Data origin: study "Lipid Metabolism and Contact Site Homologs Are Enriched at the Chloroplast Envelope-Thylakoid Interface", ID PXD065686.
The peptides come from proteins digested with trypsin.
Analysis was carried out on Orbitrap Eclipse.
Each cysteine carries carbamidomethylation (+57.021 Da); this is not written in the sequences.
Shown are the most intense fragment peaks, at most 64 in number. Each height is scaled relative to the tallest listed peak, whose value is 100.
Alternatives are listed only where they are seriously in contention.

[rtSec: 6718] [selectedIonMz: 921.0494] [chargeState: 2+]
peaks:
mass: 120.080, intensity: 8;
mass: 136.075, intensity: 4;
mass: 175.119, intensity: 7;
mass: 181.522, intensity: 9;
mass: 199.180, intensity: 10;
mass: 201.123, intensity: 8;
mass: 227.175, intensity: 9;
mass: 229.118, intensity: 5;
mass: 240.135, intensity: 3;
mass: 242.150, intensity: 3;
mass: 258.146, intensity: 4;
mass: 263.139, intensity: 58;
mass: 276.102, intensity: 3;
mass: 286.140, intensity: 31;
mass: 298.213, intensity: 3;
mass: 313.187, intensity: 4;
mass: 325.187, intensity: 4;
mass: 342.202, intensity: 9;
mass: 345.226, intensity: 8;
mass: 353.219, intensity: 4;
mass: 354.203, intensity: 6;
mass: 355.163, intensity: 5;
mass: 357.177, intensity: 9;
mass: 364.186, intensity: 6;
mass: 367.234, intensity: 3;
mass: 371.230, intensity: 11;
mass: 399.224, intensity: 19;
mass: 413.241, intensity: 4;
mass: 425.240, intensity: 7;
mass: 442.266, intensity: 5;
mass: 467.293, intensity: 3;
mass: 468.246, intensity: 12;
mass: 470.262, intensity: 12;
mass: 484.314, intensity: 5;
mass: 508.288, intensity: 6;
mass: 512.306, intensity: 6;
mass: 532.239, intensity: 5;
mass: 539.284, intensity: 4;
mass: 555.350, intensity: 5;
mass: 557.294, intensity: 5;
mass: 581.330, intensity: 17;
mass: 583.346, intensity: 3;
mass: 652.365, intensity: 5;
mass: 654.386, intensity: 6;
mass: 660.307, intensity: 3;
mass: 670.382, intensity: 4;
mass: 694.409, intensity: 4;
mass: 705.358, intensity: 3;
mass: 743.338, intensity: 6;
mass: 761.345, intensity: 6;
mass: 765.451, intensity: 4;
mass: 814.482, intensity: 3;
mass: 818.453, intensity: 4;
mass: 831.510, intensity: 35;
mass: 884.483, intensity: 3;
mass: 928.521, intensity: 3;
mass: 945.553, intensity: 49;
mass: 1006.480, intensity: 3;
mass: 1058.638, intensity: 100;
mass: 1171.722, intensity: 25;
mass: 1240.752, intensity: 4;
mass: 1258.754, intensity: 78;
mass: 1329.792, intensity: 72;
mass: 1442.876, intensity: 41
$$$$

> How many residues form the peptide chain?
17 amino acid residues.

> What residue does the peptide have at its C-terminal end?
Arginine, R.

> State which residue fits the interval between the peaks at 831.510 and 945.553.
A residue mass of 114.043, that of asparagine (N), matches the observed gap of 114.043.

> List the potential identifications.
GDLILASIINPLLYGLR 0.99

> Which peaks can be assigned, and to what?
y9 at 1058.638; y11 at 1258.754; y12 at 1329.792; y8 at 945.553; y13 at 1442.876; y7 at 831.510; b3 at 286.140; y10 at 1171.722; b4 at 399.224; a4 at 371.230; LI-CO internal at 199.180; DLI internal at 342.202; LI internal at 227.175; y3 at 345.226; SI internal at 201.123; y1 at 175.119; y4 at 508.288; b5 at 512.306; a5 at 484.314; b7-H2O at 652.365; DL internal at 229.118; a6 at 555.350; Y immonium at 136.075; b7 at 670.382; b8-H2O at 765.451; a3 at 258.146; INP internal at 325.187; y11-H2O at 1240.752; y8-NH3 at 928.521; b6 at 583.346; y7-NH3 at 814.482; ILA internal at 298.213

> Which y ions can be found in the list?
y1, y3, y4, y7, y8, y9, y10, y11, y12 and y13.

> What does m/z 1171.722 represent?
Assignment for m/z 1171.722: y10, i.e. the last 10 residues (IINPLLYGLR), charge 1+.

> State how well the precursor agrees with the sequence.
The computed m/z is 921.0484; the error is therefore +1.1 ppm.